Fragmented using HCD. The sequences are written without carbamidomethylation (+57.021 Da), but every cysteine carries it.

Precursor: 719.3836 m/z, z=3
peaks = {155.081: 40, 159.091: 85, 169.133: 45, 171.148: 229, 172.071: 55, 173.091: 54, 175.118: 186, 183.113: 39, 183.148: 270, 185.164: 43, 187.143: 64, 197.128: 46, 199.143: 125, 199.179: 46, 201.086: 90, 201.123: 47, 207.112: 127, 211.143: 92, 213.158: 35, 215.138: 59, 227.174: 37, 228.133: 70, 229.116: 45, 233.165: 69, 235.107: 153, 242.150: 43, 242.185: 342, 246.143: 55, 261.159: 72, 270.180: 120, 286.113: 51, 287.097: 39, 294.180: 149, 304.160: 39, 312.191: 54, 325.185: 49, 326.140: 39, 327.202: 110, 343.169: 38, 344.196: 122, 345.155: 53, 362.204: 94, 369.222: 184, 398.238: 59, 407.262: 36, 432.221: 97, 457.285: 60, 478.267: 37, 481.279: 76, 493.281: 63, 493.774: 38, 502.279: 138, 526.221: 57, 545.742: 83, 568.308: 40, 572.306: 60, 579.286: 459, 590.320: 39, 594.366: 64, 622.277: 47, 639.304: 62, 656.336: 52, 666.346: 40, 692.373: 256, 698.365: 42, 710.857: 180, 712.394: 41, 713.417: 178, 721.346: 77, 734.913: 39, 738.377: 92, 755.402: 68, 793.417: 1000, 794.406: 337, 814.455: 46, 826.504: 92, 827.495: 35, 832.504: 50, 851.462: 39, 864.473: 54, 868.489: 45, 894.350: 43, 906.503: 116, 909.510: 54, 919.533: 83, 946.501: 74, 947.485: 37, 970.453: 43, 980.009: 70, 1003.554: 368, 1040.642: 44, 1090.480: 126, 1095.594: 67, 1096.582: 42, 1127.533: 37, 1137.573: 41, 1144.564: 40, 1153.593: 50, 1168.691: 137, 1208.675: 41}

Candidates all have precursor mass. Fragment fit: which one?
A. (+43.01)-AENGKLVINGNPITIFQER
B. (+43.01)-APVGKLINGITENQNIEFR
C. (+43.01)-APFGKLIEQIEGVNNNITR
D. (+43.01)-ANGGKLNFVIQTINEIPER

Chosen: A ((+43.01)-AENGKLVINGNPITIFQER). b and y ion matches: 13 for A, 1 for B, 1 for C and 4 for D.

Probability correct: 99%
Marked peaks: 175.118 is y1, 286.113 is internal NGN, 294.180 is internal PIT-H2O, 304.160 is y2, 312.191 is internal PIT, 325.185 is internal NPI, 327.202 is internal VIN, 344.196 is internal TIF-H2O, 362.204 is internal TIF, 432.221 is y3, 493.281 is y8-H2O++, 493.774 is y8-NH3++, 502.279 is y8++, 526.221 is b5-NH3, 579.286 is y4, 639.304 is b6-NH3, 656.336 is b6, 692.373 is y5, 738.377 is b7-NH3, 755.402 is b7, 793.417 is y6, 851.462 is b8-NH3, 868.489 is b8, 906.503 is y7, 1003.554 is y8, 1153.593 is b11